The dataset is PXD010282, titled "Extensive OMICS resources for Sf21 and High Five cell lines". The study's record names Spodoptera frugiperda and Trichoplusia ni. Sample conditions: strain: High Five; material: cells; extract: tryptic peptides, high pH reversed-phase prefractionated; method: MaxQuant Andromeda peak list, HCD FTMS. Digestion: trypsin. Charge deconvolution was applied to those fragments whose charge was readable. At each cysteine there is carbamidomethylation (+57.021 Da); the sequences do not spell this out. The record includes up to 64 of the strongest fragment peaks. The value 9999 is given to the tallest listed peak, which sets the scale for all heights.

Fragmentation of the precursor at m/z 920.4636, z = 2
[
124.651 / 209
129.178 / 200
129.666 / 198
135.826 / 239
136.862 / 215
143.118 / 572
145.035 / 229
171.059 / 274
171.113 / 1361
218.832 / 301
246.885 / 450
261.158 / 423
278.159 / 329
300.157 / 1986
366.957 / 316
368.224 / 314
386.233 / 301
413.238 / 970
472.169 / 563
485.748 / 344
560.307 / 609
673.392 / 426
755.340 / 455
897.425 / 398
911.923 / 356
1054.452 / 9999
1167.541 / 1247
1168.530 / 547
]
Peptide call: GLEIFLIPSDGDCLYK
P(correct): 0.90
Modified residues: only the fixed ones
Formula: C84H130N18O26S
Calculated monoisotopic mass: 1838.9124 Da
Matched intensity: 78%
Source protein: ubiquitinyl hydrolase 1 (LOC113493448, A0A7E5VG09)
Position in protein: 132-147
Species: Trichoplusia ni
Neutral mass: 1838.913 Da
Order not fixed by the main ion series: G1-L2, P8-D10, G11-K16
Assignments: 755.34 = y6, 1054.45 = y9, 1167.54 = y10, 171.11 = b2, 300.16 = b3, 413.24 = b4, 560.31 = b5, 673.39 = b6, 143.12 = a2, 261.16 = internal IF, 472.17 = internal PSDGD